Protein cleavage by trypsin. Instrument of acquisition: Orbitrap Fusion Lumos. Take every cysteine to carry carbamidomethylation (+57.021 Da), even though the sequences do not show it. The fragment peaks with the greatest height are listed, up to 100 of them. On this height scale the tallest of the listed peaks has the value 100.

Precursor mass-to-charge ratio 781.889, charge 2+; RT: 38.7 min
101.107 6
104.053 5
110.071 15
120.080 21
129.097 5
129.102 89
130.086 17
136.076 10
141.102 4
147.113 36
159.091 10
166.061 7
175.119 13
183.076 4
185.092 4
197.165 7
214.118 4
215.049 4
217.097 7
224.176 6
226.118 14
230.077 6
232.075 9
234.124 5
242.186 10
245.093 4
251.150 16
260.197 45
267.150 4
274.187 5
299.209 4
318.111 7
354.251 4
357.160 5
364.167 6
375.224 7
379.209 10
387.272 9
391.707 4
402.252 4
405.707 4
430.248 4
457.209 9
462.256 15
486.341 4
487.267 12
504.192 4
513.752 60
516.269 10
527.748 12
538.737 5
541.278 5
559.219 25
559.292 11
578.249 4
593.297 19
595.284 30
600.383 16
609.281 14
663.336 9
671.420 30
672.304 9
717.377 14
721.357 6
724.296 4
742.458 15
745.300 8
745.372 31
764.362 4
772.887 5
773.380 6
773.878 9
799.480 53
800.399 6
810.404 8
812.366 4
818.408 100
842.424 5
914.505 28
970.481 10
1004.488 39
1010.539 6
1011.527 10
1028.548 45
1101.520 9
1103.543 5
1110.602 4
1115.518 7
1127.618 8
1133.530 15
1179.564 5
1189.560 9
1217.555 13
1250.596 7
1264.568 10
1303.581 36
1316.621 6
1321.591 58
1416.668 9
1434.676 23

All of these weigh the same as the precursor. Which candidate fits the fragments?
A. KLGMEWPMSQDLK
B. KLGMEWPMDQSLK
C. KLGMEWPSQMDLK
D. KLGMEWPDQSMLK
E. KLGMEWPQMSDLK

Answer: E

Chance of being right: 0.99
Assignments:
  101.107 a1
  104.053 imm M
  129.102 y1-H2O
  130.086 y1-NH3
  147.113 y1
  159.091 imm W
  224.176 b2-H2O
  226.118 int(PQ)
  242.186 b2
  260.197 y2
  299.209 b3
  318.111 int(GME)
  357.160 int(PQM)
  375.224 y3
  402.252 a4
  430.248 b4
  462.256 y4
  504.192 int(GMEW)
  541.278 b5-H2O
  559.219 int(PQMSD)
  559.292 b5
  593.297 y5
  672.304 int(PQMSDL)
  717.377 a6
  721.357 y6
  745.372 b6
  772.887 precursor-H2O(2+)
  773.380 precursor-NH3(2+)
  773.878 precursor-NH3(2+) M+1
  800.399 y7-H2O
  818.408 y7
  842.424 b7
  970.481 b8
  1004.488 y8
  1101.520 b9
  1115.518 y9-H2O
  1133.530 y9
  1264.568 y10
  1303.581 b11
  1321.591 y11
  1416.668 b12
  1434.676 y12